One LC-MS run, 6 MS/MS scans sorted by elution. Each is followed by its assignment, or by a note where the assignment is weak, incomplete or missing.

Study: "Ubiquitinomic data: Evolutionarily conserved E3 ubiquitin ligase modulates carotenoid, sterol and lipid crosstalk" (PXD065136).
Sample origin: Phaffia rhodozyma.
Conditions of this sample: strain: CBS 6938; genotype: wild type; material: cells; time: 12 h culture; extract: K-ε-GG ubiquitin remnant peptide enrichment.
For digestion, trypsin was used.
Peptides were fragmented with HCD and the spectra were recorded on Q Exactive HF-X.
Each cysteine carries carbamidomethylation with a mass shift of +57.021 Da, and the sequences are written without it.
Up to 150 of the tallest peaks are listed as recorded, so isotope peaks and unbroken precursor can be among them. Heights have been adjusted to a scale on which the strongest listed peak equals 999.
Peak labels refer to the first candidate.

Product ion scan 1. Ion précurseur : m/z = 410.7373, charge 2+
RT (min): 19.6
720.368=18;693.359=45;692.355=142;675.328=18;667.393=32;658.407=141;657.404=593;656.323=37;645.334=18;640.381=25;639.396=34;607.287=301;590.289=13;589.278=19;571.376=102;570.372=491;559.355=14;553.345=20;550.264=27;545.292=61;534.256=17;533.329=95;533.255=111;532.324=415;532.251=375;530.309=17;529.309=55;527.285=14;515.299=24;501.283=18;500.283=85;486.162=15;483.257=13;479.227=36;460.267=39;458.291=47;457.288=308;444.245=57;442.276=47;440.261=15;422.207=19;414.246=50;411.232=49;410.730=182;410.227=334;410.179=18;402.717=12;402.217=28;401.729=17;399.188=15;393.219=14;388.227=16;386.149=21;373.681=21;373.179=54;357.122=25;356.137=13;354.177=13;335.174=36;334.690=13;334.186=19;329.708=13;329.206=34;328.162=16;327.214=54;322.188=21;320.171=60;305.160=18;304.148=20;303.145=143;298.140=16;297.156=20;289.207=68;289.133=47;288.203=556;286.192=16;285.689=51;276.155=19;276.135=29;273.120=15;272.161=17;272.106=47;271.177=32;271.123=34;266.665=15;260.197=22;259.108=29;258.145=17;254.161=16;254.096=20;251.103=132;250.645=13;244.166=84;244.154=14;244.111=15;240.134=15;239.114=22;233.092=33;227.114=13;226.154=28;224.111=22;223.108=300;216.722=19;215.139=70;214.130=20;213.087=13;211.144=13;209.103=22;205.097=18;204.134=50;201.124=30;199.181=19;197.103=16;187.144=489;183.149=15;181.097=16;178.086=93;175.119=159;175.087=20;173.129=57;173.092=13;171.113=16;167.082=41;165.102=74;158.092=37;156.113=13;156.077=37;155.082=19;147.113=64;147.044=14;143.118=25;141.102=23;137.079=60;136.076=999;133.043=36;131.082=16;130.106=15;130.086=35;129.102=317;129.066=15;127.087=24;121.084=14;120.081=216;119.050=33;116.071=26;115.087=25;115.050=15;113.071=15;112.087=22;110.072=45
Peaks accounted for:
147.113 → y1 +K
244.166 → y2 +P
457.288 → y4 +GR
570.372 → y5 +L
285.689 → y5^2+
657.404 → y6 +S
329.206 → y6^2+
251.103 → b2 +YS
129.102 → y1-H2O
130.086 → y1-NH3
226.154 → y2-H2O
440.261 → y4-NH3
553.345 → y5-NH3
639.396 → y6-H2O
640.381 → y6-NH3
233.092 → b2-H2O
223.108 → a2
401.729 → precursor-H2O^2+
240.134 → SLG-H2O internal
258.145 → SLG internal
327.214 → LGR internal
414.246 → SLGR internal
112.087 → imm R-NH3
136.076 → imm Y
130.106 → y1-H2O 13C
137.079 → imm Y 13C
224.111 → a2 13C
286.192 → y5^2+ 13C
329.708 → y6^2+ 13C
458.291 → y4 13C
571.376 → y5 13C
658.407 → y6 13C
Sequence: YSLGRPK
Est. probability: 0.75
Another precursor seems to contribute: TLGAGSMGK (2+, m/z 411.21): y2 204.134, b2 215.139, b3 272.161, y3 335.174, y4 422.207, y5 479.227, y6 550.264, y7 607.287, y8 720.368

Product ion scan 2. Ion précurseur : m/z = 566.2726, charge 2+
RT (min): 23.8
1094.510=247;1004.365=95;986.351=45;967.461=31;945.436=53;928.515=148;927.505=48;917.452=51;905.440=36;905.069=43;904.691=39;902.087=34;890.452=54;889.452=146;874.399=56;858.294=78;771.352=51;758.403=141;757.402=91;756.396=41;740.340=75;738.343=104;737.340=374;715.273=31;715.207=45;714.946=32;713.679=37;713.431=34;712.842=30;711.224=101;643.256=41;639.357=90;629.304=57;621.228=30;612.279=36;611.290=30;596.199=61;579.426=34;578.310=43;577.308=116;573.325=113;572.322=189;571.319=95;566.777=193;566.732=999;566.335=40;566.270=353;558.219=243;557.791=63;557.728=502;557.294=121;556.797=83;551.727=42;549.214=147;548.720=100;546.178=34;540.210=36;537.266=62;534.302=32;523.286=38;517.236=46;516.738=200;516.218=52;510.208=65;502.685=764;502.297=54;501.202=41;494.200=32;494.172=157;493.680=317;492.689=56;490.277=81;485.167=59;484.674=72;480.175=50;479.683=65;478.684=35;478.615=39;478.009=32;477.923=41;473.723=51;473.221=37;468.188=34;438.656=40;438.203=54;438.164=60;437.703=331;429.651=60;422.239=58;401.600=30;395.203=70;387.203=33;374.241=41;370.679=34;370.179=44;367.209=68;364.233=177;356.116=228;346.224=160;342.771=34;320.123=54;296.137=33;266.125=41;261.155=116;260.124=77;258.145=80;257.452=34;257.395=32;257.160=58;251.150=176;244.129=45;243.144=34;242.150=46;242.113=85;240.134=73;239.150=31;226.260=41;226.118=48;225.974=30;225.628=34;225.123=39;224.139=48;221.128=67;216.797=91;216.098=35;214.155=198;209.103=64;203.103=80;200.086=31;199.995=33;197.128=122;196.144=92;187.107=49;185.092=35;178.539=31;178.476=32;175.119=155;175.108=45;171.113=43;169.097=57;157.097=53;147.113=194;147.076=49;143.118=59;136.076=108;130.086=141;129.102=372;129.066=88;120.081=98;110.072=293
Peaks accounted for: none made
Sequence: unknown

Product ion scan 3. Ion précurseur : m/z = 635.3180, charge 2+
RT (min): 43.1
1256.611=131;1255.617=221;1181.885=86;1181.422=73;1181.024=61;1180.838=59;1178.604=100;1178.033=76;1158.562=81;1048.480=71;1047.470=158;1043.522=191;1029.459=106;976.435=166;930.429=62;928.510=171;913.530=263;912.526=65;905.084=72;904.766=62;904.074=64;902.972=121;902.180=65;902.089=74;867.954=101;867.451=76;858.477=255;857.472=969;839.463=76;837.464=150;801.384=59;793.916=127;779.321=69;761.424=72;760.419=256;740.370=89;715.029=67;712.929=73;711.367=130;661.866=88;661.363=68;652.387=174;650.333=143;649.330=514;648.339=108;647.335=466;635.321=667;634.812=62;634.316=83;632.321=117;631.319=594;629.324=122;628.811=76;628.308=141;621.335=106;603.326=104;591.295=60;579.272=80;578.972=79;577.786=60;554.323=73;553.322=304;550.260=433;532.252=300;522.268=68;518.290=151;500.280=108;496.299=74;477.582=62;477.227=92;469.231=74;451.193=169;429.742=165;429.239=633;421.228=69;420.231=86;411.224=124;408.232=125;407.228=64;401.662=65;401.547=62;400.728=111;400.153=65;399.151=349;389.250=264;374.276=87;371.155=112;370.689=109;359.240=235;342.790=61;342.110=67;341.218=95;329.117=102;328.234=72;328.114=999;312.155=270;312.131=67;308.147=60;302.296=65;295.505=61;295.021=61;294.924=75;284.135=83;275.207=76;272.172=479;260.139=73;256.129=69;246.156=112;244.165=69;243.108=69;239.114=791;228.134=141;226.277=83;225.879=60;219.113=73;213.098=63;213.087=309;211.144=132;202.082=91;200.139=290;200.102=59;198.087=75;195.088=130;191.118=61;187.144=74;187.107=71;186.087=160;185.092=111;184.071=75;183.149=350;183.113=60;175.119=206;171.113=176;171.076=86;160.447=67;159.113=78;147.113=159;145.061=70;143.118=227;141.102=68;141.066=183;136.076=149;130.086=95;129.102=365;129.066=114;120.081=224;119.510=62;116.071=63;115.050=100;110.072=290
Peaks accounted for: none made
Sequence: none found

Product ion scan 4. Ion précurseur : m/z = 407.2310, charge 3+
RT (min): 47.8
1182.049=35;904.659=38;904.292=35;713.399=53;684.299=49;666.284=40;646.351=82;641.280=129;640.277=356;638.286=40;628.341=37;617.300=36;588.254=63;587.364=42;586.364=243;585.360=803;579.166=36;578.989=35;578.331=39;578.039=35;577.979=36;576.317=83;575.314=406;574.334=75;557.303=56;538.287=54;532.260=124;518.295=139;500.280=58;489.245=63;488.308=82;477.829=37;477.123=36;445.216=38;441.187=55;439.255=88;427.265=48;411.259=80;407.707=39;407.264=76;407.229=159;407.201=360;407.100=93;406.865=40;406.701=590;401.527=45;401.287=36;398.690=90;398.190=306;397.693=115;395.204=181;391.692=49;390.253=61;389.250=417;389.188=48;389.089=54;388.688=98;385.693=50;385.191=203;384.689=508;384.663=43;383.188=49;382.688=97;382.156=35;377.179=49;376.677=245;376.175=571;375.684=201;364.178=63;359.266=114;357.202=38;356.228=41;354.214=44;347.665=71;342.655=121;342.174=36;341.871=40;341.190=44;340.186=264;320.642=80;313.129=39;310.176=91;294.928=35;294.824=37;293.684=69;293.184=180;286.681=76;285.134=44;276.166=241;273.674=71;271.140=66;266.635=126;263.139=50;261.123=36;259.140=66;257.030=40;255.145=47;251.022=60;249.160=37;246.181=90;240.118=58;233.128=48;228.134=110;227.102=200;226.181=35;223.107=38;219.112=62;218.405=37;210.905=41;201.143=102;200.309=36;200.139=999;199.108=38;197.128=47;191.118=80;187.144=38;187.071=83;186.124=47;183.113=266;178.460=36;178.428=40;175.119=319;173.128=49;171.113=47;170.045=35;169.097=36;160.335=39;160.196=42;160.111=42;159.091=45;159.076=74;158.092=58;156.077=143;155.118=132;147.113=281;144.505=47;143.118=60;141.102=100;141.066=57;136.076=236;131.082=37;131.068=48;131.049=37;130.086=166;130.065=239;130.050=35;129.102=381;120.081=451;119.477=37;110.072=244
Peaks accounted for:
175.119 → y1 +R
276.166 → y2 +T
389.250 → y3 +L
518.295 → y4 +E
575.314 → y5 +G
646.351 → y6 +A
356.228 → b2 +LK(+114.04)
427.265 → b3 +A
574.334 → b4 +F
158.092 → y1-NH3
259.140 → y2-NH3
186.124 → y3-H2O^2+
500.280 → y4-H2O
557.303 → b4-NH3
628.341 → b5-NH3
407.229 → precursor^3+
120.081 → imm F
390.253 → y3 13C
576.317 → y5 13C
Sequence: LK(+114.04)AFAGELTR
Est. probability: 0.99
Protein match: Ring finger protein (A0A0F7SJC1)
Order taken from the database: L1-K2

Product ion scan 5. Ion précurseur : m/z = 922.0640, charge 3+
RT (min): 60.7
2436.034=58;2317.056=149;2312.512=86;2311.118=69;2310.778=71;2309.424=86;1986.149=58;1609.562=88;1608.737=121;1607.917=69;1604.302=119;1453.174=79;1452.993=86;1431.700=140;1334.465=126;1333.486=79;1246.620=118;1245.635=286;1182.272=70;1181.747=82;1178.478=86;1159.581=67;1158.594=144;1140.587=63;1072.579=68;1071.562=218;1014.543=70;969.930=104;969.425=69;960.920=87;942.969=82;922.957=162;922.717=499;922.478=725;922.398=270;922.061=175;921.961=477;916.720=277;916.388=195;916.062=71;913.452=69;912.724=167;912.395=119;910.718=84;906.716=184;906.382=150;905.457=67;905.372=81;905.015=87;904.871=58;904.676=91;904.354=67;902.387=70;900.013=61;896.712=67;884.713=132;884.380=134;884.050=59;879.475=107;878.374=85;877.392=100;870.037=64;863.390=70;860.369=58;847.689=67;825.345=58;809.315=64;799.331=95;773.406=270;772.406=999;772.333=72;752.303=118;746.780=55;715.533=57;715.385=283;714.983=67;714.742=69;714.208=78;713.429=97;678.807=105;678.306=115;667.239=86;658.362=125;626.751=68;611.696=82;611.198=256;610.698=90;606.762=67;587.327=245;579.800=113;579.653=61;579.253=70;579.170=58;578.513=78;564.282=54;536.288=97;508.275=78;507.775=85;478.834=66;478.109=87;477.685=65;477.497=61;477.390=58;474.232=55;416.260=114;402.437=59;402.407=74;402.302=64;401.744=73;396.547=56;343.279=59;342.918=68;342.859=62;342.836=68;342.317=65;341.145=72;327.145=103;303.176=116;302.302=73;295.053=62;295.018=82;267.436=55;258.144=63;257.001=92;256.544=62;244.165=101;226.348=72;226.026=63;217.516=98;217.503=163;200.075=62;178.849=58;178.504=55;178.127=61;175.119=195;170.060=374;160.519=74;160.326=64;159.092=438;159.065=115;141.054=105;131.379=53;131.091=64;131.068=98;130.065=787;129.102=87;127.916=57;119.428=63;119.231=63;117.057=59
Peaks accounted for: none made
Sequence: unassigned

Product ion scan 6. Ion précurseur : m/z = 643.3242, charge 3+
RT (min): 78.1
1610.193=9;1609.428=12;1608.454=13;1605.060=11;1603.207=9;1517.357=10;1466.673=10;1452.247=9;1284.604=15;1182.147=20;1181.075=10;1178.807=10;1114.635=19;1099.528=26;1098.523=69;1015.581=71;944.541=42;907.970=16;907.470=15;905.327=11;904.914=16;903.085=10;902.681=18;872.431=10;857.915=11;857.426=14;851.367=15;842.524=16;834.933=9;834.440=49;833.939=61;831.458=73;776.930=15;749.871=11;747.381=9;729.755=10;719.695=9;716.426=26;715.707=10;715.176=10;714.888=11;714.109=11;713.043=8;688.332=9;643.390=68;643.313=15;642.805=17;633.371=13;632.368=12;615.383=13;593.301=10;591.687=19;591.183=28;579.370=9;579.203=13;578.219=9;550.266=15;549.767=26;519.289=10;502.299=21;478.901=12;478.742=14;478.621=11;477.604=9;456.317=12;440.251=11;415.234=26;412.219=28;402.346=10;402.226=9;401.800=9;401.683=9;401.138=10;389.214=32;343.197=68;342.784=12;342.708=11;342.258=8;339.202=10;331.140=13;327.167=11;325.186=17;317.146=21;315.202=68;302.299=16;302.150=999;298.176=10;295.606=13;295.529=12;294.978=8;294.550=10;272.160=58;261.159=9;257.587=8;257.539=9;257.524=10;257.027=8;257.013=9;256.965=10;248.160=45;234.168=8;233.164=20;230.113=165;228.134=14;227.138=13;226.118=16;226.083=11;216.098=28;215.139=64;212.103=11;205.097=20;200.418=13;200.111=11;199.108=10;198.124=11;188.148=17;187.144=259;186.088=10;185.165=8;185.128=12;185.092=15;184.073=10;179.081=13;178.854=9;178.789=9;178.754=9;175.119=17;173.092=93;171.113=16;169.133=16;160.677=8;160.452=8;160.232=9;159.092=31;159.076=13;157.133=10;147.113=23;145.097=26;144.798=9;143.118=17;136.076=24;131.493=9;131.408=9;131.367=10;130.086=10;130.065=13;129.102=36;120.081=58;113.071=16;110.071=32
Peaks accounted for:
147.113 → y1 +K
248.160 → y2 +T
872.431 → y7
1098.523 → y9 +PE
549.767 → y9^2+
1284.604 → y10 +W
749.871 → y12^2+ +TL
215.139 → b2 +TI
129.102 → y1-H2O
130.086 → y1-NH3
173.092 → y3-H2O^2+
412.219 → b4-H2O
187.144 → a2
317.146 → SQT internal
325.186 → QTL-H2O internal
343.197 → QTL internal
110.071 → imm H
159.092 → imm W
188.148 → a2 13C
550.266 → y9^2+ 13C
1099.528 → y9 13C
Sequence: TISQTLWPEHCIVDTK
Est. probability: 0.75